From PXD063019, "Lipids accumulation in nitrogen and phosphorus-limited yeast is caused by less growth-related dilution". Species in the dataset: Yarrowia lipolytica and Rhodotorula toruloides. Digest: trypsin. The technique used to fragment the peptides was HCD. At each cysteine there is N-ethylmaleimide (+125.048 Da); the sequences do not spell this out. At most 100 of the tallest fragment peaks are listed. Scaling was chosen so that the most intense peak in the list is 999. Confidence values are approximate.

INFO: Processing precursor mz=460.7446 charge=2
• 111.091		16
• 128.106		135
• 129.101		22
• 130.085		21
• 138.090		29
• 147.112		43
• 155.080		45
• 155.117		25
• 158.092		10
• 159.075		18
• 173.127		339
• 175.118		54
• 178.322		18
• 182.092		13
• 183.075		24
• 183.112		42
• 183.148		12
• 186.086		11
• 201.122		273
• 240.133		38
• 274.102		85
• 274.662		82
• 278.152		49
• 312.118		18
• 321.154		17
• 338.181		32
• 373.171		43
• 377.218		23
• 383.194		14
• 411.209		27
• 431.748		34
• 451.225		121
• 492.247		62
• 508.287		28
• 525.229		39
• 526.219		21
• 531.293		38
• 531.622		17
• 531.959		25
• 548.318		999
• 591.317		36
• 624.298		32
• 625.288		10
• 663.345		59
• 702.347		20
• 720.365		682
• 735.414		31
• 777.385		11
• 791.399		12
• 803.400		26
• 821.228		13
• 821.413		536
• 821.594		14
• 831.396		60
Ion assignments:
| m/z | ion |
|---|---|
| 548.318 | y4 |
| 720.365 | y6 |
| 821.413 | y7 |
| 173.127 | a2 |
| 201.122 | b2 |
| 274.102 | internal TGD |
| 274.662 | y4^2 |
| 663.345 | y5 |
| 175.118 | y1 |
| 373.171 | b4 |
| 183.112 | b2-18 |
| 531.293 | y4-17 |
| 240.133 | b3-18 |
| 338.181 | y2 |
| 411.209 | y7^2 |
| 803.400 | y7-18 |
| 702.347 | y6-18 |
| 159.075 | internal TG |
| 321.154 | y2-17 |
| 383.194 | internal GDPI |
| 158.092 | y1-17 |
Peptide call: VTGDPIYR (secure)
PTMs: none
Theoretical neutral mass: 919.4763 Da
Cleavages seen: 6 of 7
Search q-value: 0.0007
Neutral mass: 919.475 Da
Order taken from the database: P5-I6